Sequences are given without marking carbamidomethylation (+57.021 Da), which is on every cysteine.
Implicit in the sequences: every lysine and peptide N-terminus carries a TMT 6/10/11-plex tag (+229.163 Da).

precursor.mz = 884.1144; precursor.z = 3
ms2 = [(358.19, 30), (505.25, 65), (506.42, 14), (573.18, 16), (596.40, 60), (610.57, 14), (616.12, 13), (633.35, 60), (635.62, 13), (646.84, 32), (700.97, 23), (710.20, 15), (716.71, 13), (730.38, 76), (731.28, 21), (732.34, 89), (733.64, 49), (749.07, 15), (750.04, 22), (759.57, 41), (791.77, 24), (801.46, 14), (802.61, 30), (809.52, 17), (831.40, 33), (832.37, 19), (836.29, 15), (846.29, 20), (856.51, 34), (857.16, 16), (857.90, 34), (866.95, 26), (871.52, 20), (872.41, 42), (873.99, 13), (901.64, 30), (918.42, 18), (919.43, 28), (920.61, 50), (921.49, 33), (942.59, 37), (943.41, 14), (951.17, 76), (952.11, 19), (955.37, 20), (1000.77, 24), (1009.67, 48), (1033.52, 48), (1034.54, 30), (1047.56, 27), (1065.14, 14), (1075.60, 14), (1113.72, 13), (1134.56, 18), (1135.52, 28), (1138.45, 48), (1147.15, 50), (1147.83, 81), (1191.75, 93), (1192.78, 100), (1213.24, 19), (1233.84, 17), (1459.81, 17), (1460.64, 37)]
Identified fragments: 358.19 [y3+] | 505.25 [y4+] | 506.42 [y4+ iso1] | 633.35 [y5+] | 730.38 [y13++] | 732.34 [y6+] | 750.04 [b12-H2O++] | 802.61 [b13++] | 809.52 [y15++] | 831.40 [y7+] | 832.37 [y7+ iso1] | 857.16 [y16-H2O++] | 866.95 [b14++] | 901.64 [b15-H2O++] | 918.42 [y8+] | 920.61 [b6+] | 921.49 [b6+ iso1] | 951.17 [b16-H2O++] | 1000.77 [b17-H2O++] | 1009.67 [b17++] | 1033.52 [b7+] | 1034.54 [b7+ iso1] | 1047.56 [y9+] | 1134.56 [y10+] | 1147.15 [b19++] | 1191.75 [b9+] | 1459.81 [y13+]
Candidate sequences:
#1 FLSDVELGTPEVSESVVQFMAH - very strong, 99%
Formula: C116[13C]4H185N26[15N]O38S; Error: +0.6 ppm; Matched intensity: 51%; Bonds covered: 11 of 21; Protein: Dynein heavy chain 17 (PAPYR_7802, A0ABQ8UEL3); Location: 3223-3244; Protein's organism: Paratrimastix pyriformis; Measured neutral mass: 2649.321 Da; Cleavage: one end was not made by the enzyme

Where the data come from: The biological source of the sample is Paratrimastix pyriformis. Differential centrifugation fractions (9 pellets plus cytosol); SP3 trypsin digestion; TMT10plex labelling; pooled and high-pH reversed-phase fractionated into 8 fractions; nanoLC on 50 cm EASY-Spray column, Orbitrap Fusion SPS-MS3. Recorded for this sample: material: cells; tmt channels: differential centrifugation subcellular fractions (LOPIT). Proteins were subjected to digestion with trypsin. Spectra from Orbitrap Fusion, fragmentation method CID. Fragments were measured at unit resolution, so match them within 0.5 m/z.